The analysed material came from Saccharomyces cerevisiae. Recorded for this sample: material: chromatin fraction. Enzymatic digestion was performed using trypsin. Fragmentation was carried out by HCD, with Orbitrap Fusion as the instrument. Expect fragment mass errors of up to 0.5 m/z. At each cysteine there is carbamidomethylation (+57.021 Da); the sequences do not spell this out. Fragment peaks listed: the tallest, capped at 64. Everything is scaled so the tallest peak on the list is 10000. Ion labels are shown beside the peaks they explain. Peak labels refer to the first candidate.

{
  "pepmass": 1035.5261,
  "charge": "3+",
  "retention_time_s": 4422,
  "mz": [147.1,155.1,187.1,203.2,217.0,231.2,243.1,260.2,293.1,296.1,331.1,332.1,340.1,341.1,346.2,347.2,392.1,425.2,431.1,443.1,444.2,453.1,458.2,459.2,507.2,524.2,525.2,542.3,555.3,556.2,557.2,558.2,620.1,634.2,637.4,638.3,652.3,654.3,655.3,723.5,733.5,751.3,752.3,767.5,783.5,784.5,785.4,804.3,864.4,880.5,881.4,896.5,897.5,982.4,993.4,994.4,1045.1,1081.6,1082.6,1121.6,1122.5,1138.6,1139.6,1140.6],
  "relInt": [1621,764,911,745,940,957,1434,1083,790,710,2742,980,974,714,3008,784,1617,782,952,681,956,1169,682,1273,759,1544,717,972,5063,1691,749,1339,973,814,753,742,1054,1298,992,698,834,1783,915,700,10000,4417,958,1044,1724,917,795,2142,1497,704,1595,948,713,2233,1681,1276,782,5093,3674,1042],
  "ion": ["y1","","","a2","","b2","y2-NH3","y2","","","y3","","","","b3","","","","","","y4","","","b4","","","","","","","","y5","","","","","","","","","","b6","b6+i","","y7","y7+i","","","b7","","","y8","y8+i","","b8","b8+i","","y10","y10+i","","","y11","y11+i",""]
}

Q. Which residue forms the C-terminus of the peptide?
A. Lysine, i.e. K.

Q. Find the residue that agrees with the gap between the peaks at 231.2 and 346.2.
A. The interval measures 115.0 and matches aspartate (D), residue mass 115.0.

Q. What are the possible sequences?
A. VMDIYELEQSEGCIISVGGQLPQNIALK
Assignment confidence: 99%

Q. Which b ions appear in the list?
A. b2, b3, b4, b6, b7 and b8.

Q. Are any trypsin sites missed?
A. No, none.